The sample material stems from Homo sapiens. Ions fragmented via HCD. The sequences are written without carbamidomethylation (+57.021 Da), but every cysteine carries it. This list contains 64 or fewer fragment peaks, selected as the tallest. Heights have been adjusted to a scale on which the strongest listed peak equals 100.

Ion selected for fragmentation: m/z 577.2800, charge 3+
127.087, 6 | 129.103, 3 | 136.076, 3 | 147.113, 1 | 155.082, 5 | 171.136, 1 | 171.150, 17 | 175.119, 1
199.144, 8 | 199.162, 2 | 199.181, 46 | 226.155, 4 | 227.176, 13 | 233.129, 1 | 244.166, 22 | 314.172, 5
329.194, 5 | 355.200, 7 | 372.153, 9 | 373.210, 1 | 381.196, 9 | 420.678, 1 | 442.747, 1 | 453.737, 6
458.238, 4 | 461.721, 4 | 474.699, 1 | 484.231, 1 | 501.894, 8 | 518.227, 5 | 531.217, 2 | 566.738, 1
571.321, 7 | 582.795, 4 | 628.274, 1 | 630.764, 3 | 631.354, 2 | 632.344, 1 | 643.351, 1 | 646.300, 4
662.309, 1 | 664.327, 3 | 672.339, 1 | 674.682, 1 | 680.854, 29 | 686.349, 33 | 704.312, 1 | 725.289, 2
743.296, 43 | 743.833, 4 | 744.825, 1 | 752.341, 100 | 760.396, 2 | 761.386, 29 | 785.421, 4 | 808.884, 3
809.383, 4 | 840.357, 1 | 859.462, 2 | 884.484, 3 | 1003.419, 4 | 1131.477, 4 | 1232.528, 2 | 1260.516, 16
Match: IIPDRDGSDPYQEPK (0.90)
Modifications: none | Molecular formula: C75H116N20O27 | Calculated mass: 1728.8319 Da | Bond coverage: 8 of 14 | Source protein: Ethanolamine-phosphate cytidylyltransferase (PCYT2, Q99447) | Residues: 312-326 | Species: Homo sapiens | Neutral mass: 1728.818 Da | Order taken from the database: P3-D4, R5-D9, Y11-Q12
Fragment matches:
* 129.10 = y1-H2O
* 136.08 = imm(Y)
* 147.11 = y1
* 199.18 = a2
* 226.16 = y2-H2O
* 227.18 = b2
* 244.17 = y2
* 355.20 = y3-H2O
* 373.21 = y3
* 381.20 = y6++
* 501.89 = y13+++
* 518.23 = PYQE internal
* 628.27 = PDRDGS internal
* 646.30 = y11++
* 664.33 = y5
* 752.34 = y13++
* 761.39 = y6
* 808.88 = y14++
* 809.38 = y14++ isotope